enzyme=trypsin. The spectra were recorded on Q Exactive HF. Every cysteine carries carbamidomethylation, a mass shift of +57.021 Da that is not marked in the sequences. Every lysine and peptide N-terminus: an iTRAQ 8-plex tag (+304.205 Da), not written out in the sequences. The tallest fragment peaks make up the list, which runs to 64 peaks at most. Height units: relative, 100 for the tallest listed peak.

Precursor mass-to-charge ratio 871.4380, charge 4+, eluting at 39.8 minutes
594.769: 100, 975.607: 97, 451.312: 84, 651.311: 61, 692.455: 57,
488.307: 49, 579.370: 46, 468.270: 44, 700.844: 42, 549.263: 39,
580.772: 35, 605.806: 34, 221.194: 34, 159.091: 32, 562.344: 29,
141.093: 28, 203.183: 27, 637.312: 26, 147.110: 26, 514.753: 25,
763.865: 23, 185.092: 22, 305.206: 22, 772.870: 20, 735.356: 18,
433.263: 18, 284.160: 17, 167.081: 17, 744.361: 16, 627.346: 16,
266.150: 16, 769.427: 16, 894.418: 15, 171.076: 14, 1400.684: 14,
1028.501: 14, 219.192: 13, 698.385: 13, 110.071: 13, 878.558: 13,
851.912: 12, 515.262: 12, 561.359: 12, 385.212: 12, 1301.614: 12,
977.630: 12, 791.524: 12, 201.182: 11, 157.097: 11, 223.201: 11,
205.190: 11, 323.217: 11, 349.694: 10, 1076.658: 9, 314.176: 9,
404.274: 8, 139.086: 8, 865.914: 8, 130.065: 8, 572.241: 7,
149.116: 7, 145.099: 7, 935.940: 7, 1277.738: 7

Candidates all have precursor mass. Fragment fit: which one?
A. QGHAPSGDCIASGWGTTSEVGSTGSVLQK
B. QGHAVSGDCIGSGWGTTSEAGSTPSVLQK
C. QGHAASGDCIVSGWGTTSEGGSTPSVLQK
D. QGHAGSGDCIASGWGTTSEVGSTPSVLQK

(C)

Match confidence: confident
Fragment assignments: 594.769 b_9^2+ | 975.607 y_6 | 451.312 y_1 | 651.311 b_10^2+ | 692.455 y_3 | 488.307 y_6^2+ | 579.370 y_2 | 700.844 b_11^2+ | 159.091 imm. W | 562.344 y_2-NH3 | 514.753 b_8^2+ | 763.865 b_13-H2O^2+ | 185.092 internal PS | 772.870 b_13^2+ | 735.356 b_12-H2O^2+ | 433.263 b_1 | 284.160 internal PSV | 167.081 internal PS-H2O | 744.361 b_12^2+ | 627.346 b_3 | 266.150 internal PSV-H2O | 769.427 b_5 | 894.418 b_15^2+ | 1400.684 b_11 | 1028.501 b_8 | 698.385 b_4 | 110.071 imm. H | 878.558 y_5 | 561.359 y_2-H2O | 385.212 b_5^2+ | 1301.614 b_10 | 791.524 y_4 | 157.097 internal PS-CO | 349.694 b_4^2+ | 1076.658 y_7 | 314.176 b_3^2+ | 865.914 b_14^2+ | 935.940 b_16-H2O^2+ | 1277.738 y_10